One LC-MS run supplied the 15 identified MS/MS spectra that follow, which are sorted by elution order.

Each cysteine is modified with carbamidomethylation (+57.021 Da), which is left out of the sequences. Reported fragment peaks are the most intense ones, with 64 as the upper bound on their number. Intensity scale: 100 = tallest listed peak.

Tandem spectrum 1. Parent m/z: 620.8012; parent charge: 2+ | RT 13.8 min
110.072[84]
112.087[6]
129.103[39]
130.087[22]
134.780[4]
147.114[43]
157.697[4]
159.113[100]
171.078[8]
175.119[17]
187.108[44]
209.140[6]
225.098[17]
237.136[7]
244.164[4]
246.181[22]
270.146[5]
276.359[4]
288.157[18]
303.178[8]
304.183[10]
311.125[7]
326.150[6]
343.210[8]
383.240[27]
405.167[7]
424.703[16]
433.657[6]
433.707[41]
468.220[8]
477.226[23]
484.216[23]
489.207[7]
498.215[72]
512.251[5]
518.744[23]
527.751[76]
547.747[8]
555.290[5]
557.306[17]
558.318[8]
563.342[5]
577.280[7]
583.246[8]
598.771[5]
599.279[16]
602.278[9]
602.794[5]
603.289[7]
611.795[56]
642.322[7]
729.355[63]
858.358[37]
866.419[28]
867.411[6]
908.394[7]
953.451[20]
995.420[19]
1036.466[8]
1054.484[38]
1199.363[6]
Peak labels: 159.113 (a2), 110.072 (imm H), 527.751 (y10++), 498.215 (b10++), 729.355 (y7), 611.795 (precursor-H2O++), 187.108 (b2), 147.114 (y1), 433.707 (y8++), 129.103 (y1-H2O), 1054.484 (y10), 858.358 (b9), 866.419 (y8), 383.240 (y3), 477.226 (y9++), 518.744 (y10-H2O++), 130.087 (y1-NH3), 246.181 (y2), 953.451 (y9), 995.420 (b10), 288.157 (b3), 225.098 (int SH), 599.279 (b6), 424.703 (y8-H2O++), 468.220 (y9-H2O++), 547.747 (b11++), 237.136 (int HV), 577.280 (y11++), 489.207 (b10-H2O++), 642.322 (y6), 209.140 (int HV-CO), 270.146 (b3-H2O), 512.251 (b5), 555.290 (y5)
Suggested sequence: SVTSHSSGDHVK (99%)
Formula: C50H81N17O20 | Calculated mass: 1239.5844 Da | Protein match: Inhibitor of Bruton tyrosine kinase (IBTK, Q9P2D0) | Order not fixed by the main ion series: G8-D9

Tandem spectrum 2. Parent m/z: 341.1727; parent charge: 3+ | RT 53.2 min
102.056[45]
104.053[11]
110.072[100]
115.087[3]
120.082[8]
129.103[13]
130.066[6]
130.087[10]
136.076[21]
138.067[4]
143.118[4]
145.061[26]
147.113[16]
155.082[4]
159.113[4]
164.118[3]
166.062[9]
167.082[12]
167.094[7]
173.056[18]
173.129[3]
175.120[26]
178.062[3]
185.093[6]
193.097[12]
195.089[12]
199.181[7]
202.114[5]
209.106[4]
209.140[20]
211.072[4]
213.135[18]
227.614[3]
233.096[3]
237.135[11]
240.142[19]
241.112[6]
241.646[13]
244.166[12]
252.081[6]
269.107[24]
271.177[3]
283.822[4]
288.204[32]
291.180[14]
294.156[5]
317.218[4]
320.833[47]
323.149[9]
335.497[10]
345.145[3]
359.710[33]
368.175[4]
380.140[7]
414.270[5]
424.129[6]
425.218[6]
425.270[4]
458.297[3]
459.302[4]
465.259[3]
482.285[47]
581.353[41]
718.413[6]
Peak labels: 110.072 (imm H), 482.285 (y4), 102.056 (imm E), 581.353 (y5), 359.710 (y6++), 288.204 (y2), 145.061 (a1), 175.120 (y1), 269.107 (int MH), 209.140 (int HV-CO), 240.142 (y6+++), 213.135 (y3++), 173.056 (b1), 291.180 (y5++), 241.646 (y4++), 195.089 (int GH), 104.053 (imm M), 237.135 (int HV), 335.497 (precursor-NH3+++), 167.094 (int GH-CO), 241.112 (int MH-CO), 718.413 (y6), 294.156 (int HVG), 283.822 (y7+++), 368.175 (int MHV), 465.259 (y4-NH3), 271.177 (y2-NH3)
Suggested sequence: (carb)-EMHVGHLR (99%)
Formula: C42H68N16O12S | Calculated mass: 1020.4923 Da | Protein match: Arginine--tRNA ligase, cytoplasmic (RARS1, P54136) | Order not fixed by the main ion series: none

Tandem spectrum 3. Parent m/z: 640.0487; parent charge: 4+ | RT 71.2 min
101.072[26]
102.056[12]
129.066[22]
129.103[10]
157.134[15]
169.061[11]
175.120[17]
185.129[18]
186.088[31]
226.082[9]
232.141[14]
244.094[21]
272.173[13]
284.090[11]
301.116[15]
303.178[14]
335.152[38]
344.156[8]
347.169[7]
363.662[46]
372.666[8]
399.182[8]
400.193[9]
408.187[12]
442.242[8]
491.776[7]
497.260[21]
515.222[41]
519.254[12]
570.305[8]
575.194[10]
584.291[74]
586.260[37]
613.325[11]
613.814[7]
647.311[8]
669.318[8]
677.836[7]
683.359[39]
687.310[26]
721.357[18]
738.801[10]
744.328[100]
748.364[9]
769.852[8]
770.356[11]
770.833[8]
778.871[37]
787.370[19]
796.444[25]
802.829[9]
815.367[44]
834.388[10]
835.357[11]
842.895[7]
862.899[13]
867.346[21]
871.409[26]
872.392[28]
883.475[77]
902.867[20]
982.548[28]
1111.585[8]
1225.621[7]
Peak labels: 744.328 (b7), 883.475 (y8), 584.291 (y5), 363.662 (b7-H2O++), 815.367 (b8), 515.222 (b4), 683.359 (y6), 335.152 (b6-H2O++), 778.871 (y14++), 586.260 (b5), 186.088 (int GQ), 872.392 (b9), 982.548 (y9), 101.072 (imm Q), 687.310 (b6), 871.409 (y16++), 796.444 (y7), 129.066 (int GA), 497.260 (y4), 244.094 (int QD), 787.370 (a8), 721.357 (y13++), 175.120 (y1), 301.116 (int GQD), 303.178 (y2), 862.899 (y16-NH3++), 102.056 (imm E), 408.187 (b8++), 770.356 (y14-NH3++), 613.325 (y11++), 834.388 (y15-NH3++), 400.193 (b3), 1111.585 (y10), 442.242 (y8++), 669.318 (y12-NH3++), 372.666 (b7++), 399.182 (b8-H2O++), 344.156 (b6++), 677.836 (y12++), 491.776 (y9++), 842.895 (y15++), 1225.621 (y11)
Suggested sequence: RQDDATGAGQDSENEVSLVSGHQR picked at isotope +1 (90%)
Formula: C100H162N36O43 | Calculated mass: 2555.1596 Da | Protein match: Ankyrin-1 (ANK1, P16157) | Order not fixed by the main ion series: R1-D3, G21-H22

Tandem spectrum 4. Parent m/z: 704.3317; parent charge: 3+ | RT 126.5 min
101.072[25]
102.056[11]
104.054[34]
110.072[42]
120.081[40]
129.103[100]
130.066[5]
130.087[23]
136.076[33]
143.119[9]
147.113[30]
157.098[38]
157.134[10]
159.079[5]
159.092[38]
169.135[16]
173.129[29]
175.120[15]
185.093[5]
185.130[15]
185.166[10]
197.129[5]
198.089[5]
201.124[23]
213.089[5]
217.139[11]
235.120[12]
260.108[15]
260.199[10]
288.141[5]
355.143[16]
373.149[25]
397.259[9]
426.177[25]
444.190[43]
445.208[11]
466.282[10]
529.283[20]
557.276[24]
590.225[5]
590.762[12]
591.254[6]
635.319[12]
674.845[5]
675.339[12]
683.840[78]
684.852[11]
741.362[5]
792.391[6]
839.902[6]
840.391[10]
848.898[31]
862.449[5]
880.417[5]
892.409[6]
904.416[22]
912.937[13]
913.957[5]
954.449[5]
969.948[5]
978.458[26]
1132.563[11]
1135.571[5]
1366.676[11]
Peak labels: 129.103 (y1-H2O), 683.840 (y11++), 110.072 (imm H), 104.054 (imm M), 136.076 (imm Y), 848.898 (y14++), 147.113 (y1), 978.458 (y16++), 101.072 (imm Q), 130.087 (y1-NH3), 904.416 (y15-NH3++), 912.937 (y15++), 675.339 (y11-NH3++), 635.319 (y10++), 102.056 (imm E), 1366.676 (y11), 1132.563 (y9), 260.199 (y2), 840.391 (y14-NH3++), 397.259 (y3), 839.902 (y14-H2O++), 741.362 (y12++), 674.845 (y11-H2O++), 969.948 (y16-NH3++)
Suggested sequence: (ac)-IMQNTDPHSQEYVEHLK (90%)
Formula: C91H139N25O31S | Calculated mass: 2109.9790 Da | Order not fixed by the main ion series: N4-T5, S9-E14

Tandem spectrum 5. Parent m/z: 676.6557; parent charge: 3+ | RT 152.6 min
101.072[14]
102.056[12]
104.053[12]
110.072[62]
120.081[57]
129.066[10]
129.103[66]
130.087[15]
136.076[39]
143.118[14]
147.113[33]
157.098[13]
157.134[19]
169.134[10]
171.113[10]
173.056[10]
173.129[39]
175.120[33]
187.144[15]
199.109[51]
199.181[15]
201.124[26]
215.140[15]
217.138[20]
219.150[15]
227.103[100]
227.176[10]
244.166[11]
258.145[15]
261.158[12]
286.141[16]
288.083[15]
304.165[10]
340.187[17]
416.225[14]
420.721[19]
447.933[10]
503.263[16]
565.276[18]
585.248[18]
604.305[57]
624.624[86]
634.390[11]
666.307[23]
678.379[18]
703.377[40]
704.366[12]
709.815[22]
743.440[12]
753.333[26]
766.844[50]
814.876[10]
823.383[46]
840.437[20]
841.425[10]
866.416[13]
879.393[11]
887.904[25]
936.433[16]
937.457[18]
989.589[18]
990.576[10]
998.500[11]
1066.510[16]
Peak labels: 624.624 (y18+++), 129.103 (a1), 110.072 (imm H), 604.305 (y6), 766.844 (y15++), 823.383 (y16++), 703.377 (y7), 175.120 (y1), 887.904 (y17++), 666.307 (y13++), 709.815 (y14++), 840.437 (y8), 420.721 (y8++), 565.276 (y11++), 340.187 (int PEI), 503.263 (y5), 936.433 (y18++), 286.141 (int TSP), 416.225 (y4), 157.098 (b1), 104.053 (imm M), 102.056 (imm E), 879.393 (y17-NH3++), 998.500 (y10), 814.876 (y16-NH3++)
Suggested sequence: (carb)-IPEINSSDMSAHVTSPSGR (99%)
Formula: C82H134N26O32S | Calculated mass: 2026.9378 Da | Protein match: Filamin-B (FLNB, O75369) | Order not fixed by the main ion series: S7-D8, S10-A11, P16-G18

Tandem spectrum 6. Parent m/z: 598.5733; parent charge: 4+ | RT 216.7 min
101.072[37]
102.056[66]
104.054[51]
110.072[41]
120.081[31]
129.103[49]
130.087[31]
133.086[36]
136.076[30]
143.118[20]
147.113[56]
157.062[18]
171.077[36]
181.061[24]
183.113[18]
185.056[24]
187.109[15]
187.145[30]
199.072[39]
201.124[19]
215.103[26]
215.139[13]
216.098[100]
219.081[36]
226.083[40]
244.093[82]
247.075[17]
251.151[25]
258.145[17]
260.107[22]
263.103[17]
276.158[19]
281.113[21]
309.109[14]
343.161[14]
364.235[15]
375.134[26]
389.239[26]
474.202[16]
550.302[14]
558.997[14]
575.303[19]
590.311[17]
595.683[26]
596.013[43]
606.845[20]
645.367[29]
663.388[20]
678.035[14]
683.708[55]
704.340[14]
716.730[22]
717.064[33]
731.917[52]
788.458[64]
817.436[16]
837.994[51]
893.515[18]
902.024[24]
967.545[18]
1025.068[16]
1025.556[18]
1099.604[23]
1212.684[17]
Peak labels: 216.098 (a2), 244.093 (b2), 102.056 (imm E), 788.458 (y14++), 147.113 (y1), 683.708 (y18+++), 731.917 (y13++), 104.054 (imm M), 837.994 (y15++), 129.103 (y1-H2O), 110.072 (imm H), 226.083 (b2-H2O), 101.072 (imm Q), 219.081 (int DM-CO), 717.064 (y19+++ isotope), 130.087 (y1-NH3), 645.367 (y17+++), 389.239 (y3), 375.134 (int DMQ), 215.103 (int VD), 251.151 (int LH), 902.024 (y16++), 1099.604 (y10), 260.107 (int MQ), 716.730 (y19+++), 663.388 (y12++), 606.845 (y11++), 276.158 (y2), 575.303 (y5), 893.515 (y16-NH3++), 967.545 (y17++), 1025.556 (y9-NH3), 1212.684 (y11), 258.145 (y2-H2O), 247.075 (int DM), 817.436 (y7), 474.202 (int VDMQ), 187.109 (int VD-CO), 364.235 (int LHL), 343.161 (b3), 550.302 (y10++), 704.340 (y6), 558.997 (y15+++)
Suggested sequence: NEVDMQVLHLLGPKLEADLEK (99%)
Formula: C105H175N27O34S | Calculated mass: 2390.2515 Da | Protein match: Glutamine--tRNA ligase (QARS1, P47897) | Order not fixed by the main ion series: N1-E2, G12-K14, A17-D18

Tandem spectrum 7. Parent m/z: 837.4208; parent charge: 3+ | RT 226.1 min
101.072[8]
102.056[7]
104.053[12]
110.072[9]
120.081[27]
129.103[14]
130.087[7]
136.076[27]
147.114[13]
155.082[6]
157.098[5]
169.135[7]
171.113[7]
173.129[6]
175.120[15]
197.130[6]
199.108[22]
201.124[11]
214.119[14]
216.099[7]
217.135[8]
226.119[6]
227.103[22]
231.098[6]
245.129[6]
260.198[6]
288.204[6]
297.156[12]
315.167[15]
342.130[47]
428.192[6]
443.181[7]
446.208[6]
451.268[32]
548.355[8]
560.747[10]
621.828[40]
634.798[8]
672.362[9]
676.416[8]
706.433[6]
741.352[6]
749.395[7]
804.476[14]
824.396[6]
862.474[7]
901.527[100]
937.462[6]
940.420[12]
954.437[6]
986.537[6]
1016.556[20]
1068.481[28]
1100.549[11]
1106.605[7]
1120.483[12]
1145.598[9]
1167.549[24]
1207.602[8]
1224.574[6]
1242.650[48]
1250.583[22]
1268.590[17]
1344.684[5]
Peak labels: 901.527 (y8), 1242.650 (y11), 342.130 (int PED), 621.828 (y11++), 451.268 (y8++), 1068.481 (b9), 120.081 (imm F), 1167.549 (b10), 1250.583 (b11-H2O), 227.103 (int PE), 199.108 (int TP), 1016.556 (y9), 1268.590 (b11), 175.120 (y1), 315.167 (b3), 804.476 (y7), 214.119 (b2), 104.053 (imm M), 940.420 (b8), 297.156 (b3-H2O), 201.124 (int VT), 1145.598 (y10), 110.072 (imm H), 634.798 (b11++), 101.072 (imm Q), 548.355 (y4), 676.416 (y5), 443.181 (int TPED), 171.113 (int TP-CO), 102.056 (imm E), 288.204 (y2), 173.129 (int VT-CO), 446.208 (b4), 226.119 (int PGA), 155.082 (int PG)
Suggested sequence: (carb)-GLTMLDHEQVTPEDPGAQFLIR (99%)
Formula: C109H172N30O36S | Calculated mass: 2509.2271 Da | Protein match: SUMO-activating enzyme subunit 1 (SAE1, Q9UBE0) | Order not fixed by the main ion series: G1-L2, L5-E8, G16-A17, F19-L20

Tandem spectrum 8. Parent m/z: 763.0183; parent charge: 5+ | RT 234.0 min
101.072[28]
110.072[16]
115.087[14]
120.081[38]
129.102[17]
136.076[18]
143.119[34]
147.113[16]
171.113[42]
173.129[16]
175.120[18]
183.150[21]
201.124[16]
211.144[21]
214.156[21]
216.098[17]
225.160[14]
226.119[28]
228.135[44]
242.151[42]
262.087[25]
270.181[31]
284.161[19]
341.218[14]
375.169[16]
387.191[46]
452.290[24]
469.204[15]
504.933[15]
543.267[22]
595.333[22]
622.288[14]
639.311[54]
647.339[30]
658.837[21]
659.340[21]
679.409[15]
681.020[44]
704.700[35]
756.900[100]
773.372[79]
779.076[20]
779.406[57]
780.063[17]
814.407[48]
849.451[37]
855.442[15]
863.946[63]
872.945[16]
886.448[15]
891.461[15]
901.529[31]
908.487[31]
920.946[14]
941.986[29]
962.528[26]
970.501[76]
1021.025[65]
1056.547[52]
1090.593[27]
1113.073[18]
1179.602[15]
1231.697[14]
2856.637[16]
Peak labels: 756.900 (y14++), 773.372 (y7), 970.501 (y19++), 1021.025 (y20++), 863.946 (y16++), 639.311 (int PQNEGL), 1056.547 (y21++), 814.407 (y15++), 387.191 (y7++), 228.135 (int QV), 681.020 (y20+++), 171.113 (b2), 242.151 (int LQ), 704.700 (y21+++), 143.119 (a2), 908.487 (b9), 270.181 (b3), 647.339 (y19+++), 941.986 (y18++), 226.119 (int PQ), 101.072 (imm Q), 452.290 (int PLLQ), 543.267 (y15+++), 211.144 (int LP), 659.340 (y12++ isotope), 214.156 (int LQ-CO), 658.837 (y12++), 183.150 (int LP-CO), 175.120 (y1), 1113.073 (y22++), 216.098 (int TGG), 110.072 (imm H), 855.442 (y16-NH3++), 469.204 (int PQNE), 504.933 (y14+++), 886.448 (y8), 891.461 (b9-NH3), 1179.602 (y11), 341.218 (int LQV), 1231.697 (b12)
Suggested sequence: GLVPQNEGLPLLQVQLATGGVVDPVHGVHLPQAAACR (90%)
Formula: C168H276N50O49S | Calculated mass: 3810.0363 Da | Protein match: Epiplakin (EPPK1, P58107) | Order not fixed by the main ion series: G1-L2, P4-L9, P10-L12, Q13-Q15, G20-V21, P24-V25, G27-H29, P31-C36

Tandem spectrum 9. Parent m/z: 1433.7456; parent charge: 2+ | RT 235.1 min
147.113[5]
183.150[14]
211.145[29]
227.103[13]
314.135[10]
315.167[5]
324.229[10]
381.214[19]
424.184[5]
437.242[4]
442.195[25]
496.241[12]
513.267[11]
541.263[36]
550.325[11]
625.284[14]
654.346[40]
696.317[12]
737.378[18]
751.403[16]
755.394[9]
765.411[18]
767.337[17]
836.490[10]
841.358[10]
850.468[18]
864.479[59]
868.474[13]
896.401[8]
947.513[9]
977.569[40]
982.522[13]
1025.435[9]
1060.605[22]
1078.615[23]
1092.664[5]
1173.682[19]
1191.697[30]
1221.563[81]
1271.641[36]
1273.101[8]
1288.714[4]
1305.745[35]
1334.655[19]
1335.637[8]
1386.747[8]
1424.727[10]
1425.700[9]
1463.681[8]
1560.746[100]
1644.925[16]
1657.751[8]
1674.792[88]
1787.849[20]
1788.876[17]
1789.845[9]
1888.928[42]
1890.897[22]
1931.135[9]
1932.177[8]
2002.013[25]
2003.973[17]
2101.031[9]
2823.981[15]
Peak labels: 1560.746 (y14), 1674.792 (y15), 1221.563 (y11), 864.479 (b8), 1888.928 (y17), 977.569 (b9), 654.346 (int PESQVI), 541.263 (int PESQV), 1271.641 (y23++), 1305.745 (b12), 1191.697 (b11), 211.145 (b2), 2002.013 (y18), 442.195 (int PESQ), 1078.615 (b10), 1060.605 (b10-H2O), 381.214 (y3), 1173.682 (b11-H2O), 1334.655 (y12), 765.411 (b7), 1644.925 (b15), 183.150 (a2), 625.284 (y5), 227.103 (int PE), 696.317 (y6), 496.241 (y4), 550.325 (b5), 324.229 (b3), 314.135 (int PES), 1424.727 (precursor-NH3++), 836.490 (a8), 1025.435 (y9), 896.401 (y8), 1657.751 (y15-NH3), 1463.681 (y13), 147.113 (y1), 315.167 (int SQV), 437.242 (int PIPE), 1288.714 (b12-NH3)
Suggested sequence: LPIPESQVITINPELPVEEAAEDYAK picked at isotope +1 (90%)
Formula: C129H205N29O44 | Calculated mass: 2864.4695 Da | Protein match: 6-phosphogluconolactonase (PGLS, O95336) | Order not fixed by the main ion series: L1-P2, P4-E5, S6-Q7, P16-V17, E19-A20, Y24-A25

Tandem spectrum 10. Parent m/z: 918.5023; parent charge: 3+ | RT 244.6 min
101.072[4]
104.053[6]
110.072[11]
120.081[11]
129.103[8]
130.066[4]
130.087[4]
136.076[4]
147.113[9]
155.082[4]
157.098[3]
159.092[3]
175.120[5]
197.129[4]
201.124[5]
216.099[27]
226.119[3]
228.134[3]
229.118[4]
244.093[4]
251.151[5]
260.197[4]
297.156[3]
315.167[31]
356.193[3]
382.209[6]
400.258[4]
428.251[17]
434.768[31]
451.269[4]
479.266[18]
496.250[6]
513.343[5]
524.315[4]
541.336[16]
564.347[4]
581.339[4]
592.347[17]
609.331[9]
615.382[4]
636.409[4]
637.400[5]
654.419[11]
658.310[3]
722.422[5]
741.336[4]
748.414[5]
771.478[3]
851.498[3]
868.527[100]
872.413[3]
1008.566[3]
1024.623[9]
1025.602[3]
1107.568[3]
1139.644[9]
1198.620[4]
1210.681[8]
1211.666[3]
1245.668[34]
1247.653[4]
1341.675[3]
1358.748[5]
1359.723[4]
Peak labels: 868.527 (y8), 434.768 (y8++), 315.167 (b3), 216.099 (b2), 428.251 (b4), 541.336 (b5), 654.419 (b6), 1024.623 (y10), 147.113 (y1), 1139.644 (y11), 129.103 (y1-H2O), 1210.681 (y12), 104.053 (imm M), 496.250 (int PGVQN), 382.209 (int PGVQ), 201.124 (int SI), 513.343 (a5), 524.315 (b5-NH3), 130.087 (y1-NH3), 155.082 (int PG), 244.093 (int ADG), 636.409 (b6-H2O), 197.129 (int VP), 615.382 (y5), 260.197 (y2), 101.072 (imm Q), 400.258 (a4), 229.118 (int DL), 771.478 (y7), 228.134 (int VQ), 297.156 (b3-H2O), 851.498 (y8-NH3), 1008.566 (b10-H2O), 356.193 (int QNI), 157.098 (int GV)
Suggested sequence: TNVILLGDSIGDLTMADGVPGVQNILK (99%)
Formula: C120H205N31O40S | Calculated mass: 2752.4681 Da | Protein match: 7-methylguanosine phosphate-specific 5'-nucleotidase (NT5C3B, Q969T7) | Order not fixed by the main ion series: T1-N2, G7-M15, G18-V19, G21-V22, Q23-I25

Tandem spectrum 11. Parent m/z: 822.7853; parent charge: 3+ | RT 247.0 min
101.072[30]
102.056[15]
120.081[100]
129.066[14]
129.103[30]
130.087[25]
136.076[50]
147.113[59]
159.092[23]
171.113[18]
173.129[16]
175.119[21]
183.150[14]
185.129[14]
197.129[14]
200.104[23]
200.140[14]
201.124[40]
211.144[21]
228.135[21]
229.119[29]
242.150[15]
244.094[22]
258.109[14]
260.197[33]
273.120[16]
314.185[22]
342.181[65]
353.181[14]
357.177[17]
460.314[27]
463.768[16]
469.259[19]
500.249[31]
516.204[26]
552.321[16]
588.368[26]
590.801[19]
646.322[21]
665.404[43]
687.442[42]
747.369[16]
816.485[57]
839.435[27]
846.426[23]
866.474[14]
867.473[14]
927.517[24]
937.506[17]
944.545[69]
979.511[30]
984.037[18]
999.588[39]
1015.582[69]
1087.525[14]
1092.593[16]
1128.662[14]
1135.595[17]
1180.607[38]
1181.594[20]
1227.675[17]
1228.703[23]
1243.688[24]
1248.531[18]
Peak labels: 120.081 (imm F), 1015.582 (y9), 944.545 (y8), 342.181 (int PPF), 147.113 (y1), 816.485 (y7), 665.404 (int PPFPLI), 687.442 (y6), 260.197 (y2), 500.249 (b5), 101.072 (imm Q), 129.103 (y1-H2O), 460.314 (y4), 588.368 (y5), 130.087 (y1-NH3), 927.517 (y8-NH3), 1243.688 (y11), 228.135 (a3), 984.037 (y18++), 357.177 (int QDL), 552.321 (int PPFPL), 273.120 (int SNA), 463.768 (y8-H2O++), 102.056 (imm E), 1128.662 (y10), 353.181 (b4)
Suggested sequence: ASPPFPLISNAQDLAQEVQTVLK (99%)
Formula: C111H180N28O35 | Calculated mass: 2465.3166 Da | Protein match: Protein PALS1 (PALS1, Q8N3R9) | Order not fixed by the main ion series: A1-P4, P6-Q12, T20-V21

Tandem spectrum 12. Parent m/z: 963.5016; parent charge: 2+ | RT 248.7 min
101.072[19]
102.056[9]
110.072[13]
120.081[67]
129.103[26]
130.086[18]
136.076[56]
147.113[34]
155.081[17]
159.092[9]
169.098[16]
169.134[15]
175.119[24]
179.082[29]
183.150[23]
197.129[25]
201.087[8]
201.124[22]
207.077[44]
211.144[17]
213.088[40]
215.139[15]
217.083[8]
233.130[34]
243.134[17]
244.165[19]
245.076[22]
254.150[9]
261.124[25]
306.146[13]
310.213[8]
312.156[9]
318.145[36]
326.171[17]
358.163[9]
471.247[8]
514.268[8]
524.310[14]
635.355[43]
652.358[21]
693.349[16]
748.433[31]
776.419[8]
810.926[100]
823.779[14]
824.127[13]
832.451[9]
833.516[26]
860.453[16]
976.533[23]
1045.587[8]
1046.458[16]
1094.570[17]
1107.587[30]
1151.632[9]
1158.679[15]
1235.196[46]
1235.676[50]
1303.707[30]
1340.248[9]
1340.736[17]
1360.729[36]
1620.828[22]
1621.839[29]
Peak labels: 810.926 (y14++), 136.076 (imm Y), 207.077 (b1), 635.355 (y5), 318.145 (int PYG), 1360.729 (y12), 748.433 (y6), 1107.587 (y9), 1303.707 (y11), 1621.839 (y14 isotope), 179.082 (a1), 175.119 (y1), 976.533 (y8), 1620.828 (y14), 652.358 (y11++), 860.453 (y15++), 306.146 (b2), 254.150 (int GPV), 102.056 (imm E), 310.213 (int VLP), 514.268 (int PYGPV)
Suggested sequence: (carb)-YVPYGPVMEVLPYLSR (99%)
Formula: C91H136N20O24S | Calculated mass: 1924.9757 Da | Protein match: Proline dehydrogenase 1, mitochondrial (PRODH, O43272) | Order not fixed by the main ion series: P3-Y4, P6-V7, E9-V10, P12-S15

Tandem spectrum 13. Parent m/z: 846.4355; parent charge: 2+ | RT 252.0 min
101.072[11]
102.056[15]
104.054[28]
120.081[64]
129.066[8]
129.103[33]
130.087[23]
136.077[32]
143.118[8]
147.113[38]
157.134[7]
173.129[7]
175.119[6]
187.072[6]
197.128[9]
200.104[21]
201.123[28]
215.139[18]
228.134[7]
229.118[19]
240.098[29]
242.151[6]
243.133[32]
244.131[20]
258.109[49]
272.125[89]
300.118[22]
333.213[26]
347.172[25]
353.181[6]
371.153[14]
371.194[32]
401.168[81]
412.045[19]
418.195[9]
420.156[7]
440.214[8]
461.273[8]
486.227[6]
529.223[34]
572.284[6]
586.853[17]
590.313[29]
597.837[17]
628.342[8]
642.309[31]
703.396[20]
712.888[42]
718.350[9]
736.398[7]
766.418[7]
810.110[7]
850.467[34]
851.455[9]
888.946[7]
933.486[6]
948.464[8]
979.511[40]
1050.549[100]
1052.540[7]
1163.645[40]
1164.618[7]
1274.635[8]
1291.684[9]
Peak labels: 1050.549 (y9), 272.125 (b2), 401.168 (b3), 120.081 (imm F), 258.109 (int EQ), 979.511 (y8), 1163.645 (y10), 147.113 (y1), 850.467 (y7), 529.223 (b4), 129.103 (y1-H2O), 243.133 (int IE), 371.194 (int IEQ), 642.309 (b5), 590.313 (y5), 240.098 (int EQ-H2O), 333.213 (y3), 130.087 (y1-NH3), 244.131 (a2), 703.396 (y6), 215.139 (int IE-CO), 102.056 (imm E), 101.072 (imm Q), 1291.684 (y11), 461.273 (y4), 242.151 (int QI), 353.181 (int IEQ-H2O)
Suggested sequence: (carb)-DIEQIAEFLEQSVK (99%)
Formula: C74H118N18O27 | Calculated mass: 1690.8414 Da | Protein match: DNA ligase 1 (LIG1, P18858) | Order not fixed by the main ion series: D1-I2, S12-V13

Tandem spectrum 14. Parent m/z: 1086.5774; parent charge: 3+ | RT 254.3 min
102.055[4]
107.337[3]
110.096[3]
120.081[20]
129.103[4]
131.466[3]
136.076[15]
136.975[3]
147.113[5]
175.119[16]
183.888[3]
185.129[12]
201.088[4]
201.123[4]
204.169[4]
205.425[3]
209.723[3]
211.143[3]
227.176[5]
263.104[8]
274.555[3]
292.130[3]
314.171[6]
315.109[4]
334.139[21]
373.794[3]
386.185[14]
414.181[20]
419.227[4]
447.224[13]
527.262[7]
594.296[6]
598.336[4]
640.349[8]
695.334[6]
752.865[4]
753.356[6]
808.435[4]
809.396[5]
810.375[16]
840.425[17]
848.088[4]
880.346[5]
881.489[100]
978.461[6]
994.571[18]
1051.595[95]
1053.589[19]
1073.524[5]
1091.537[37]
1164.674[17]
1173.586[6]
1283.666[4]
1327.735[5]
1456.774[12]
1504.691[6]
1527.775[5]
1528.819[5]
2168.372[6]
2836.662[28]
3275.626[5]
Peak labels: 881.489 (y7), 1051.595 (y9), 1091.537 (b10), 334.139 (b3), 414.181 (int PCGV), 120.081 (imm F), 994.571 (y8), 1164.674 (y10), 810.375 (b7), 175.119 (y1), 136.076 (imm Y), 447.224 (b4), 185.129 (int AL), 1456.774 (y12), 263.104 (b2), 640.349 (int PCGVIL), 527.262 (int PCGVI), 695.334 (b6), 314.171 (int LAE), 594.296 (b5), 1504.691 (b14), 978.461 (b9), 1073.524 (b10-H2O), 1327.735 (y11), 227.176 (int IL), 419.227 (a4), 201.088 (int AE), 598.336 (y4), 102.055 (imm E), 211.143 (int LP)
Suggested sequence: FDALFTDPALPCGVILAEYLGLPSVYLFR (99%)
Formula: C156H233N33O41S | Calculated mass: 3256.6882 Da | Protein match: UDP-glucuronosyltransferase 1A6 (UGT1A6, P19224) | Order not fixed by the main ion series: F1-D2, P8-A9, P11-V14, I15-A17, P23-V25, Y26-F28

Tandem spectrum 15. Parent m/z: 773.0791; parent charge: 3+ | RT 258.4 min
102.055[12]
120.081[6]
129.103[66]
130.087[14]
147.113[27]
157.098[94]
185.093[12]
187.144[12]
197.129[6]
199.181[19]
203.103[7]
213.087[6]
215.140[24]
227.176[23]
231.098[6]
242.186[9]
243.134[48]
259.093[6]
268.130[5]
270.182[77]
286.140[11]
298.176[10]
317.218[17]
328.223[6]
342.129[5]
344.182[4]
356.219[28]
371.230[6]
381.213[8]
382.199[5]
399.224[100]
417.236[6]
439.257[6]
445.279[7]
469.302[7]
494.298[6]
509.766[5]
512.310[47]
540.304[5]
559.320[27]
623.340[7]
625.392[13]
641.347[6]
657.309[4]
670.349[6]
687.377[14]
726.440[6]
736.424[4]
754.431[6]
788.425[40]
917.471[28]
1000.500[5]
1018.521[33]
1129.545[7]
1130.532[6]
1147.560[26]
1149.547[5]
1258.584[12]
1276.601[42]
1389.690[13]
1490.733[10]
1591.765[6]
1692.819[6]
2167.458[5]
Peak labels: 399.224 (b3), 157.098 (b1), 270.182 (b2), 129.103 (a1), 243.134 (int LE), 512.310 (b4), 1276.601 (y11), 788.425 (y7), 1018.521 (y9), 917.471 (y8), 356.219 (int LEI), 559.320 (y5), 147.113 (y1), 1147.560 (y10), 215.140 (int IT), 227.176 (int II), 199.181 (int II-CO), 317.218 (y3), 130.087 (y1-NH3), 687.377 (y6), 1389.690 (y12), 625.392 (b5), 187.144 (int IT-CO), 102.055 (imm E), 185.093 (int TT-H2O), 1258.584 (y11-H2O), 1490.733 (y13), 242.186 (a2), 381.213 (b3-H2O), 469.302 (int LEII), 445.279 (y4), 203.103 (int TT), 1129.545 (y10-H2O), 328.223 (int IIT), 670.349 (y6-NH3), 259.093 (int EE), 417.236 (int ITTT), 371.230 (a3), 726.440 (b6), 197.129 (int IT-H2O), 231.098 (int ET), 1692.819 (y15), 213.087 (int ET-H2O), 1130.532 (y10-NH3), 494.298 (b4-H2O), 1591.765 (y14), 1000.500 (y9-H2O), 509.766 (y9++), 344.182 (int TIE)
Suggested sequence: (carb)-LLEIITTTIEETETQNQGIK (99%)
Formula: C99H169N25O38 | Calculated mass: 2316.2060 Da | Protein match: Epiplakin (EPPK1, P58107) | Order not fixed by the main ion series: G18-I19

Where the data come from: Origin (species): Homo sapiens. Sample details: material: cell line; strain: IGROV1. Proteins were subjected to digestion with trypsin. Which fragmentation method? HCD.